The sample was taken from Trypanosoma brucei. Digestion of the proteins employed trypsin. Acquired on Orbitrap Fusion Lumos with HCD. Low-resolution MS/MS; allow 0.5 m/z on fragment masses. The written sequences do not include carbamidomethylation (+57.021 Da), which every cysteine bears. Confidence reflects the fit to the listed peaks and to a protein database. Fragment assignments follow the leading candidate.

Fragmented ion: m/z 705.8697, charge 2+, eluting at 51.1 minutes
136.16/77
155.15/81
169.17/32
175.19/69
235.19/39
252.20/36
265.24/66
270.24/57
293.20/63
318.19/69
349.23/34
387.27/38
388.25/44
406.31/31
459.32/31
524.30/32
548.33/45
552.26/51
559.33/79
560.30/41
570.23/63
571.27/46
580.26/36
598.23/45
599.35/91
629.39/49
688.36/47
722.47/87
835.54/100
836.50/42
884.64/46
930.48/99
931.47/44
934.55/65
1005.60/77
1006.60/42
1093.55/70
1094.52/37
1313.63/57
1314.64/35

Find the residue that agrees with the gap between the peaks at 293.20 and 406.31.
A difference of 113.11 is observed; it matches leucine or isoleucine (L/I), residue mass 113.08.

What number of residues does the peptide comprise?
12 amino acid residues.

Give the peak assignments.
y1 = 175.19; y5 = 559.33; y6 = 722.47; y7 = 835.54; y8 = 934.55; y9 = 1005.60; b2 = 293.20; b3 = 406.31; b3-H2O = 388.25; b4-H2O = 459.32; a2 = 265.24; a5 = 548.33; Y immonium = 136.16; y7 isotope = 836.50; y9 isotope = 1006.60

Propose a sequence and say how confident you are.
EYIAVLYPEASR, 0.99

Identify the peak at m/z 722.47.
That peak, m/z 722.47, is y6: the last 6 residues (YPEASR), charge 1+.

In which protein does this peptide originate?
Uncharacterized protein (Tb04.26G5.310, Q585J7), residues 189 to 200.

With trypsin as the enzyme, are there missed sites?
Zero.

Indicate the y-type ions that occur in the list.
y1, y5, y6, y7, y8 and y9.